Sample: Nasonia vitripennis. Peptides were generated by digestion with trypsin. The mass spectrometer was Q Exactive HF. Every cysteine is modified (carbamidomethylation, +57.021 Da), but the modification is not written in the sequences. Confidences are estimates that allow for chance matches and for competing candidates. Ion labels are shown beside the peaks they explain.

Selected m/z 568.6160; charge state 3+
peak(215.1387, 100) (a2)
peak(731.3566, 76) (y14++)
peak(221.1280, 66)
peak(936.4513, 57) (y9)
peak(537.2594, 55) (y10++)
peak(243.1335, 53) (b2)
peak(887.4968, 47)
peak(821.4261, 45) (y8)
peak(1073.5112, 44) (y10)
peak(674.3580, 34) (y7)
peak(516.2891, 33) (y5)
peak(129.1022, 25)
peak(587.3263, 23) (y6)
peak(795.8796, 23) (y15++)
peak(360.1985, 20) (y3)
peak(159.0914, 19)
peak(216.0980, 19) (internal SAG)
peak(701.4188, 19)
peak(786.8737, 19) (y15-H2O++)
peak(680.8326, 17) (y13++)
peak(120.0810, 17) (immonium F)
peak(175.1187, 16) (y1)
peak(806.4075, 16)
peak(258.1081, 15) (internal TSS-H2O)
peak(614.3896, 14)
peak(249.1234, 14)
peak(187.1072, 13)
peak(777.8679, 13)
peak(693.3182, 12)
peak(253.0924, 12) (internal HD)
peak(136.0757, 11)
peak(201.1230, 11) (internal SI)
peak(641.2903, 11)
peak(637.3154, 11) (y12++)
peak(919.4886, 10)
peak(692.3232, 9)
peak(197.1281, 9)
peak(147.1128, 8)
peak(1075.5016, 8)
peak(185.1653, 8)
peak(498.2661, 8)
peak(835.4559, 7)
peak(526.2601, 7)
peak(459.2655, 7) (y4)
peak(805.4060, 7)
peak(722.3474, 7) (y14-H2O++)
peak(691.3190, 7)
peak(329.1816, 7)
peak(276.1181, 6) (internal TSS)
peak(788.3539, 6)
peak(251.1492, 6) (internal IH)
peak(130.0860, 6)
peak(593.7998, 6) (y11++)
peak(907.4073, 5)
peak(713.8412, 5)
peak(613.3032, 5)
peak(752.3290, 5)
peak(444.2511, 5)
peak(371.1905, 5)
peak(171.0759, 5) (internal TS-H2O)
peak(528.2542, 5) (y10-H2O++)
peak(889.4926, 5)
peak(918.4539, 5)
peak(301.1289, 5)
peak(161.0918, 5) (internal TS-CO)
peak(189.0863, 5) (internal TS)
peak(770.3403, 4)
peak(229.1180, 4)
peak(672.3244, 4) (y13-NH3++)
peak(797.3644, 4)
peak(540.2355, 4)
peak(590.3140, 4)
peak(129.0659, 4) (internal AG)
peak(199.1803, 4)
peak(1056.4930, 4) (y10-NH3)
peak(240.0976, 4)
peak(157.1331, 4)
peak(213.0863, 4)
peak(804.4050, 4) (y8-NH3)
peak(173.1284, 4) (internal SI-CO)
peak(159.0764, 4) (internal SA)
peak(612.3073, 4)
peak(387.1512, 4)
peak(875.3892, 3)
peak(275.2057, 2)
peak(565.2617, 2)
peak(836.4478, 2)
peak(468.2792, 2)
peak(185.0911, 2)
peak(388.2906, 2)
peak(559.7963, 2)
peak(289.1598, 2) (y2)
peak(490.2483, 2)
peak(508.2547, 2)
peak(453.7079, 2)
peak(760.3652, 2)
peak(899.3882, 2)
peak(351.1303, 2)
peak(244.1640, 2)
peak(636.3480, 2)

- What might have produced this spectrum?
    LETSSIHDFSAGVANR, probability 99%

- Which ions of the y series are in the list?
  y1, y2, y3, y4, y5, y6, y7, y8, y9, y10, y11, y12, y13, y14 and y15.

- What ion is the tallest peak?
  The peak at m/z 215.1387 comes from a2, that is, the first 2 residues (LE), charge 1+, minus CO.